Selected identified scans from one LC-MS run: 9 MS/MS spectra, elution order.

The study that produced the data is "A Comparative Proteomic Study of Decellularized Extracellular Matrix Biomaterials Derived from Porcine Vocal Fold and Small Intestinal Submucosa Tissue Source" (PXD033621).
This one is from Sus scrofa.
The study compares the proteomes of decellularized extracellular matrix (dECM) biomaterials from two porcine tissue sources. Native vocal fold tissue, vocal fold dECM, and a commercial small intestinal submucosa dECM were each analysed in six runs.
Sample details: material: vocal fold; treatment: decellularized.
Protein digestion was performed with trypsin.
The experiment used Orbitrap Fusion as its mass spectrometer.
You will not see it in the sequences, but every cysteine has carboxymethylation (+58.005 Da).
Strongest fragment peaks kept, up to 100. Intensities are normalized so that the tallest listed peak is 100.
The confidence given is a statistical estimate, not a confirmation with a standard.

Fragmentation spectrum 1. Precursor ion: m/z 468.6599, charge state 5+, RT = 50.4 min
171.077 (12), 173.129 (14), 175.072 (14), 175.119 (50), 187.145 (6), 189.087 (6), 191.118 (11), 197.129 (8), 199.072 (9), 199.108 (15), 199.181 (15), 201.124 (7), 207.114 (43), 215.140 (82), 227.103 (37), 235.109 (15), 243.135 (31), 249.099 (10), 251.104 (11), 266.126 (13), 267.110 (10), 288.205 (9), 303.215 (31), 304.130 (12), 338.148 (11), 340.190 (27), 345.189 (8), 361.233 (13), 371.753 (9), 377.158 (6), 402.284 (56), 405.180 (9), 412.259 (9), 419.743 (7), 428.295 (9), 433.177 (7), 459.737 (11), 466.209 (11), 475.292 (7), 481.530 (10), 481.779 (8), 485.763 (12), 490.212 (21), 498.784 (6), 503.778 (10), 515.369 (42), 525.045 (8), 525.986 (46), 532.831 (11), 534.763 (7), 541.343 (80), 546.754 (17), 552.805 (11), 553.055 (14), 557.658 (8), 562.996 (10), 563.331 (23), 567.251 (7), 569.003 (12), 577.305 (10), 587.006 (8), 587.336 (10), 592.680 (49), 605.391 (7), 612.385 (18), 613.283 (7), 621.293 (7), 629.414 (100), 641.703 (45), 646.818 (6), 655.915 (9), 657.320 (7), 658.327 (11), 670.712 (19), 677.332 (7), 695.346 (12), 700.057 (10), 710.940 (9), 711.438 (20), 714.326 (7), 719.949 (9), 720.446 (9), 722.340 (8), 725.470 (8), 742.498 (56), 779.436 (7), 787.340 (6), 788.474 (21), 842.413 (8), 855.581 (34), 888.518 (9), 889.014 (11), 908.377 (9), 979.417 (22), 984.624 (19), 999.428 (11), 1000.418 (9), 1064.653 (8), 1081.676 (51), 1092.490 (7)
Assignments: y5+ at 629.414, a2+ at 215.140, y9++ at 541.343, y3+ at 402.284, y6+ at 742.498, y9+ at 1081.676, y1+ at 175.119, y15+++ at 592.680, y13+++ at 525.986, y16+++ at 641.703, internal SF-CO at 207.114, y4+ at 515.369, internal PE at 227.103, y7+ at 855.581, b2+ at 243.135, y2+ at 303.215, internal PEI at 340.190, y13++ at 788.474, y12-NH3++ at 711.438, y8+ at 984.624, y17+++ at 670.712, y5-NH3+ at 612.385, internal PE-CO at 199.108, internal SF at 235.109, internal SS at 175.072, y9+++ at 361.233, internal HQ at 266.126, y14+++ at 569.003, internal AEH at 338.148, y15++ M+1 at 889.014, internal AEHQ at 466.209, y9-NH3++ at 532.831, internal EH-H2O at 249.099, internal EH at 267.110, y15++ at 888.518, y12++ M+1 at 720.446, y11++ at 655.915, y12++ at 719.949, y12-H2O++ at 710.940, y6++ at 371.753, y7++ at 428.295, y6-NH3+ at 725.470, y9-NH3+ at 1064.653, b11-NH3++ at 621.293, y10++ at 605.391
ID: IESSFAEHQTKPEILNLVKR
Confidence: 0.99
Bond coverage: 18 of 19

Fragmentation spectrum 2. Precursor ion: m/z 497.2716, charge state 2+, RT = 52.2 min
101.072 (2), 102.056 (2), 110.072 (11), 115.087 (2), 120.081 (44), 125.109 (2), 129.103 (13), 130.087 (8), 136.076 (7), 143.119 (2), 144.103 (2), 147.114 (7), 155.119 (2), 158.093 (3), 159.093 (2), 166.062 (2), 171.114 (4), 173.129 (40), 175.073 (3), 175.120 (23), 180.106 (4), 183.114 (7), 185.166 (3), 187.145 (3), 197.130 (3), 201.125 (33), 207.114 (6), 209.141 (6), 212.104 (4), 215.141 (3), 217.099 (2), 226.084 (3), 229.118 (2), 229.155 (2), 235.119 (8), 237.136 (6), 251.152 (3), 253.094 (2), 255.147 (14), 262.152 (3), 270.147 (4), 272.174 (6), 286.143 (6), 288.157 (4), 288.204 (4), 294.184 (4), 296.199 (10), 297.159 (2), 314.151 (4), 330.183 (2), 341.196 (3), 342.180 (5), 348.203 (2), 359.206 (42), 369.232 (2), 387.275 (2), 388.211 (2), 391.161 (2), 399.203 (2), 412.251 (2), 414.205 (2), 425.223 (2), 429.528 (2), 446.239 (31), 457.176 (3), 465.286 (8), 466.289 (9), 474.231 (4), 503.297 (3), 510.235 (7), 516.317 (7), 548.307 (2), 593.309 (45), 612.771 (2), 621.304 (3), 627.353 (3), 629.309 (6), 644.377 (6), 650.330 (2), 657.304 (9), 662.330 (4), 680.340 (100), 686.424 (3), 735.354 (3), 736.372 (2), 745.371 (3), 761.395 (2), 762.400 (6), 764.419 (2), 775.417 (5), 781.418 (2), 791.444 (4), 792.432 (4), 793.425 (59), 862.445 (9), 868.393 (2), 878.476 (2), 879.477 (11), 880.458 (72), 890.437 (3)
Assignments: y6+ at 680.340, y8+ at 880.458, y7+ at 793.425, y5+ at 593.309, imm. F at 120.081, y3+ at 359.206, a2+ at 173.129, b2+ at 201.125, y4+ at 446.239, y1+ at 175.120, y2-NH3+ at 255.147, b3-H2O+ at 296.199, y8-H2O+ at 862.445, b2-H2O+ at 183.114, y2+ at 272.174, y3-NH3+ at 342.180, y7-H2O+ at 775.417, y6-H2O+ at 662.330, internal SLS-H2O at 270.147, internal SLS at 288.157, y3-H2O+ at 341.196, y1-NH3+ at 158.093, internal SS at 175.073, y5++ at 297.159, y7-H2O++ at 388.211, b5+ at 548.307
ID: ISLSFSSPR
Confidence: 0.99
Bond coverage: 8 of 8

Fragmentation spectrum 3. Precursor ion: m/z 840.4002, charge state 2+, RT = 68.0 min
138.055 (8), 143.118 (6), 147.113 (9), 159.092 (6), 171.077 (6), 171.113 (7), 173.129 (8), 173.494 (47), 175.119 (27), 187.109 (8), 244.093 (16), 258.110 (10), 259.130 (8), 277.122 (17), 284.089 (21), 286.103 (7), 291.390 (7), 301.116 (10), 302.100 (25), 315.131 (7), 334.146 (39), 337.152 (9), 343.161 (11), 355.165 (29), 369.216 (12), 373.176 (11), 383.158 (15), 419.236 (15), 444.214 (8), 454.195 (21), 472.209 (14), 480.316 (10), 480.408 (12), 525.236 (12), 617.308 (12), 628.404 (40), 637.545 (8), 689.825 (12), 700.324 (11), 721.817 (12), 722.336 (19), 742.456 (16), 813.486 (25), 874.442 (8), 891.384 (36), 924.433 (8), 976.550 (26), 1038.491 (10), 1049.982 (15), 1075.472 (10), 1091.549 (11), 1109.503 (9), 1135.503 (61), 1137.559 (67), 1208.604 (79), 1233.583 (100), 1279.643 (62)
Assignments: y11+ at 1208.604, y10+ at 1137.559, y12+ at 1279.643, y6+ at 628.404, y9+ at 976.550, y8+ at 813.486, b3+ at 302.100, b5-H2O+ at 454.195, b3-H2O+ at 284.089, y7+ at 742.456, b4-H2O+ at 383.158, b5+ at 472.209, internal PSLA at 369.216, b6-H2O+ at 525.236, internal GDVA at 343.161, y1+ at 147.113, a5+ at 444.214
ID: EGDVAACYANPSLALK
Confidence: 0.99
Bond coverage: 9 of 15; Protein's organism: Sus scrofa

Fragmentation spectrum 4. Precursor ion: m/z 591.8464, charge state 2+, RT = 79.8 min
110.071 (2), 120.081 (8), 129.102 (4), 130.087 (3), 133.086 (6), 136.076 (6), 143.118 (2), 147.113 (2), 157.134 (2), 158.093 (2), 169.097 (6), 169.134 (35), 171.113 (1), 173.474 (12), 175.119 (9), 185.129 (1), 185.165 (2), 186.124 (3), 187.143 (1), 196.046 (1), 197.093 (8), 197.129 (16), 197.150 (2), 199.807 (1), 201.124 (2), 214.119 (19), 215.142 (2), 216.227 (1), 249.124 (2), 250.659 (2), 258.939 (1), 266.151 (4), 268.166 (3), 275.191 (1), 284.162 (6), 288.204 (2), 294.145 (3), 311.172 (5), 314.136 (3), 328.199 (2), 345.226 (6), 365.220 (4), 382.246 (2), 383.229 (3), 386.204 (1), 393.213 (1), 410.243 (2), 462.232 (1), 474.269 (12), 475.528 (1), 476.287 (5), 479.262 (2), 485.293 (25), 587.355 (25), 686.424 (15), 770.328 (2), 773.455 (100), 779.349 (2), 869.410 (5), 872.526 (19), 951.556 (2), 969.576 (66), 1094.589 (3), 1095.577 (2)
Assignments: y7+ at 773.455, y9+ at 969.576, internal PV-CO at 169.134, y5+ at 587.355, y9++ at 485.293, y8+ at 872.526, b2+ at 214.119, internal PV at 197.129, y6+ at 686.424, y4+ at 474.269, y1+ at 175.119, b2-NH3+ at 197.093, y3+ at 345.226, internal PVS at 284.162, b3+ at 311.172, y9-H2O++ at 476.287, internal PVS-H2O at 266.151, a2+ at 186.124, b3-NH3+ at 294.145, internal PVSV at 383.229, b4+ at 410.243, y9-H2O+ at 951.556, a4+ at 382.246, y3-NH3+ at 328.199, b5-H2O+ at 479.262, y1-NH3+ at 158.093, internal AV-CO at 143.118, b4-NH3+ at 393.213, internal AV at 171.113
ID: VNPVSVLEAVR
Confidence: 0.99
Bond coverage: 8 of 10

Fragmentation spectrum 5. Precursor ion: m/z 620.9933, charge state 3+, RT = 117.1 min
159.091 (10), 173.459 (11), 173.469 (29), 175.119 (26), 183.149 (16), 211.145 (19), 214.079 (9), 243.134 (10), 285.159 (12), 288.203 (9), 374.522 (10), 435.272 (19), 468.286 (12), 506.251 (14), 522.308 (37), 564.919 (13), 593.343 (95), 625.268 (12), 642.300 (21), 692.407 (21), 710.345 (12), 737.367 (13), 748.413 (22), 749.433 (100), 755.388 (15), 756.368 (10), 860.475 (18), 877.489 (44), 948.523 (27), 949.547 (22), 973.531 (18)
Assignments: y7+ at 749.433, y5+ at 593.343, y8+ at 877.489, y4+ at 522.308, y9+ at 948.523, y1+ at 175.119, y6+ at 692.407, internal PL at 211.145, y3+ at 435.272, y8-NH3+ at 860.475, internal PL-CO at 183.149, b5+ at 468.286, y2+ at 288.203
ID: GTPLVCNGLAQGVASFLR
Confidence: 0.99
Bond coverage: 10 of 17

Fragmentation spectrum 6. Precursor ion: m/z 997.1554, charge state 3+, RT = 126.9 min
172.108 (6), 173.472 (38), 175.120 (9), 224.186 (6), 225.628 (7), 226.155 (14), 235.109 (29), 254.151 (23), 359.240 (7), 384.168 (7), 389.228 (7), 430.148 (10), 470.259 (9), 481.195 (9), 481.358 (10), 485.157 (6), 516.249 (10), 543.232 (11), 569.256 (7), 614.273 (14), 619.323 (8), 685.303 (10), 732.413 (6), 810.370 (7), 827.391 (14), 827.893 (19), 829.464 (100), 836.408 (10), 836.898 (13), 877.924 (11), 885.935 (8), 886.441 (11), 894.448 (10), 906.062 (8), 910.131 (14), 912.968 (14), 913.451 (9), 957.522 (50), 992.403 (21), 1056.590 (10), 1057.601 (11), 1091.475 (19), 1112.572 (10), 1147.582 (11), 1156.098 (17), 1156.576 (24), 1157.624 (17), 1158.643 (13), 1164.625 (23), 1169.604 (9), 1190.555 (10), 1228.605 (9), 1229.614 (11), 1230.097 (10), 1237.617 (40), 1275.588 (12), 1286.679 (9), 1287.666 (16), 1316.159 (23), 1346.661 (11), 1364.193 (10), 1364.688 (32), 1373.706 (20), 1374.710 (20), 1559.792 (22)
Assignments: y7+ at 829.464, y8+ at 957.522, y21++ at 1237.617, y24++ M+1 at 1364.688, a2+ at 235.109, internal PGV at 254.151, y13+ at 1559.792, y12+ M+1 at 1374.710, y12+ at 1373.706, y10+ at 1157.624, y20++ at 1156.098, y15++ at 912.968, y20-NH3++ at 1147.582, y9+ M+1 at 1057.601, y19++ at 1112.572, y24++ at 1364.193, b5+ at 516.249, y9+ at 1056.590, y21-H2O++ at 1228.605, y11+ at 1286.679, y8-H2O++ at 470.259, y1+ at 175.120, y5+ at 619.323, y3+ at 359.240, y6+ at 732.413
ID: DFPGVYSTINAHQWSETVQPIMEALR
Confidence: 0.99
Bond coverage: 16 of 25

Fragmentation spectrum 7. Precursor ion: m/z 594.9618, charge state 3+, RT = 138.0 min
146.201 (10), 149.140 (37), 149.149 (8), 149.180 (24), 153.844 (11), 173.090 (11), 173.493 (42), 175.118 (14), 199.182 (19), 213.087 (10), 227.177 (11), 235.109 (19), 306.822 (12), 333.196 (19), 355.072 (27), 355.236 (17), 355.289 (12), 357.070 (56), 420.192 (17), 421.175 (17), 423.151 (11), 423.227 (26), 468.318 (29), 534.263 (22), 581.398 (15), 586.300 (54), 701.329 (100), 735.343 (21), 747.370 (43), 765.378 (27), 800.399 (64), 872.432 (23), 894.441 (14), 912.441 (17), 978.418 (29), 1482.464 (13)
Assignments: y5+ at 701.329, y6+ at 800.399, y4+ at 586.300, b7-H2O+ at 747.370, b7+ at 765.378, y3+ at 423.227, b5-NH3+ at 534.263, b4-NH3+ at 421.175, b8+ at 912.441, b4-H2O+ at 420.192, y1+ at 175.118, b8-H2O+ at 894.441, internal PD at 213.087
ID: QPPDLVDFAVDYFTR
Confidence: 0.99
Bond coverage: 7 of 14

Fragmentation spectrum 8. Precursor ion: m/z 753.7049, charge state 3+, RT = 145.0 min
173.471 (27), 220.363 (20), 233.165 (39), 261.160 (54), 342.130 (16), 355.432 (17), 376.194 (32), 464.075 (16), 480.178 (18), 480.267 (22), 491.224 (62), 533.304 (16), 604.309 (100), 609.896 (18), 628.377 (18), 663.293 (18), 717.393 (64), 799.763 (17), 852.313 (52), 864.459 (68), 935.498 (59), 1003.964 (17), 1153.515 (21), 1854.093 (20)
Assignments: y5+ at 604.309, y7+ at 864.459, y6+ at 717.393, y4+ at 491.224, y8+ at 935.498, b2+ at 261.160, a2+ at 233.165, y3+ at 376.194, internal PED at 342.130
ID: IFLPEDTYMDVAFLLDNSR
Confidence: 0.90
Bond coverage: 7 of 18

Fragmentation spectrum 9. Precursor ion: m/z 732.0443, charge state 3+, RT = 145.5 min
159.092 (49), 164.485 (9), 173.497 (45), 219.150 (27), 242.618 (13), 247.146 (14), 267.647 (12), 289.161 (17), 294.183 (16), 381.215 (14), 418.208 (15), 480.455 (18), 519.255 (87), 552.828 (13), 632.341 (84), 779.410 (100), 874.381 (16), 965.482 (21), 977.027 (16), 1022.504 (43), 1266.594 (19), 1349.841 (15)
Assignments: y6+ at 779.410, y4+ at 519.255, y5+ at 632.341, imm. W at 159.092, y8+ at 1022.504, a2+ at 219.150, y7+ at 965.482, y10+ at 1266.594, y2+ at 289.161, y3+ at 418.208, b2+ at 247.146
ID: FVSPLTLVADEGWFITENR
Confidence: 0.99
Bond coverage: 9 of 18